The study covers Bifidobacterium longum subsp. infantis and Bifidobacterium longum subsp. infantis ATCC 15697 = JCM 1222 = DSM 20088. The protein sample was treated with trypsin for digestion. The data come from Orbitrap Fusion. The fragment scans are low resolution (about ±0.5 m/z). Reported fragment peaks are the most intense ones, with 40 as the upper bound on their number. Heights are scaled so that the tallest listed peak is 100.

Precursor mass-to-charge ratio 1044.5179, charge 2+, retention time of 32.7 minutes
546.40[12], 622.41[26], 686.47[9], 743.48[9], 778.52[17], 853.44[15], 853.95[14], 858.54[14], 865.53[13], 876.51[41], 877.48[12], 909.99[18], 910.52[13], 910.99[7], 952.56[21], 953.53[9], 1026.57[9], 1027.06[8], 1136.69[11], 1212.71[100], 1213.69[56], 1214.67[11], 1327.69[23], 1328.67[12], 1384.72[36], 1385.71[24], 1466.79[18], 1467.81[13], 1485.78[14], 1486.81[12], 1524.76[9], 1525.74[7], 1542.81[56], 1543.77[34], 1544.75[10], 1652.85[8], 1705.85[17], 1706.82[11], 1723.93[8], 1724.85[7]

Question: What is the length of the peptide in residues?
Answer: Length: 21 residues.

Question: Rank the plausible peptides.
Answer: VAVLYGTGDPYSSGVGEAFAK [99%]

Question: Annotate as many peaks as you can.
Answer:
622.41 y6
778.52 y8
865.53 y9
952.56 y10
1212.71 y12
1327.69 y13
1384.72 y14
1485.78 y15
1542.81 y16
1705.85 y17
853.44 y17^2+
909.99 y18^2+
546.40 b5
876.51 b9
1136.69 b11
1466.79 b15
1652.85 b17
1723.93 b18
1524.76 y16-18
686.47 b7-18
743.48 b8-18
858.54 b9-18
877.48 b9 M+1
953.53 y10 M+1
1213.69 y12 M+1
1328.67 y13 M+1
1385.71 y14 M+1
1467.81 b15 M+1
1486.81 y15 M+1
1543.77 y16 M+1
1706.82 y17 M+1
1724.85 b18 M+1

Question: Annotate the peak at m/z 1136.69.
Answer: Identity of m/z 1136.69: b11 - the first 11 residues (VAVLYGTGDPY), charge 1+.

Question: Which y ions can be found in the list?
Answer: y6, y8, y9, y10, y12, y13, y14, y15, y16, y17 and y18.